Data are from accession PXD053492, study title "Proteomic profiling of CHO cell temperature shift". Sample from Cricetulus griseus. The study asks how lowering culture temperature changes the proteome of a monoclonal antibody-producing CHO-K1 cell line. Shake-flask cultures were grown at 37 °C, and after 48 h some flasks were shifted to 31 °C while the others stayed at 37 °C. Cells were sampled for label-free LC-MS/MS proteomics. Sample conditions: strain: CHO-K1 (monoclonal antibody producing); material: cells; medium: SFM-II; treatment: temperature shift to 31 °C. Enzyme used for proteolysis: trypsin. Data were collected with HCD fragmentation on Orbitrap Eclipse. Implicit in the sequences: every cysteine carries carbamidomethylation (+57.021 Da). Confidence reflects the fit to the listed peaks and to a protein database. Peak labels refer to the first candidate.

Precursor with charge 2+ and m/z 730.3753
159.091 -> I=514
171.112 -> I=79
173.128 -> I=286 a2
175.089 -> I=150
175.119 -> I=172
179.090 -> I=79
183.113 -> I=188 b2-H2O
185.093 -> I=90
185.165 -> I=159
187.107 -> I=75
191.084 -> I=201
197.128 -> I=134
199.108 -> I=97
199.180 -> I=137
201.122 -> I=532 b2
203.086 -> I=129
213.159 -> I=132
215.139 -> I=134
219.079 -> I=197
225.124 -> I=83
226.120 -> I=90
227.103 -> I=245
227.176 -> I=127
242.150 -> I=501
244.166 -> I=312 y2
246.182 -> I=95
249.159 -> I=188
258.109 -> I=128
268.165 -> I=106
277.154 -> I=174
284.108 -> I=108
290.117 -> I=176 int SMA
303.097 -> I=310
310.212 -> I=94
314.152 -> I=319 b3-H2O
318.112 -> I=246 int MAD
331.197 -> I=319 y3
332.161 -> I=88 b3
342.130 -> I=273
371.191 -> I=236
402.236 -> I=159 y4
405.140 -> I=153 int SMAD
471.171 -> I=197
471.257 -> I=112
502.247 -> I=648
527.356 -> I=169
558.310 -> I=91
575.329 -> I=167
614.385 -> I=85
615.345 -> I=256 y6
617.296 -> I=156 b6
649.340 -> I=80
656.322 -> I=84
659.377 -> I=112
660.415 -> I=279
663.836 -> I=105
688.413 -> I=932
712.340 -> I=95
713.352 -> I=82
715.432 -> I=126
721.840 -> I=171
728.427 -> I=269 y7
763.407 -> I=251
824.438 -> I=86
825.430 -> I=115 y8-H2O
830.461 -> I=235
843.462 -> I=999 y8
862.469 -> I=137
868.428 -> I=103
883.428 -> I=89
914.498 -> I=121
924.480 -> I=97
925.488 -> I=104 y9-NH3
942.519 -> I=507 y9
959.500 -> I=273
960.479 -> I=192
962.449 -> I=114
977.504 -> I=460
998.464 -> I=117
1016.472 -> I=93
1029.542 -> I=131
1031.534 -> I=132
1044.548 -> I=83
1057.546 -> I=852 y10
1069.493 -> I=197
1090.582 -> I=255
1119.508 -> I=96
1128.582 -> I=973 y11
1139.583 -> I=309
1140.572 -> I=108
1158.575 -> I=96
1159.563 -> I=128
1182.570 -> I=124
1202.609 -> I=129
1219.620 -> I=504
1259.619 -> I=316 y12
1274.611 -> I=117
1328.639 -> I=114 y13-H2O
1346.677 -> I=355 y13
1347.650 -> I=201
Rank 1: ISMADVDLNVASPK
Match confidence: 99%
Mods: none; Monoisotopic mass: 1458.7388 Da; Error: -1.9 ppm; Residues whose order the peaks leave open: N9-V10, P13-K14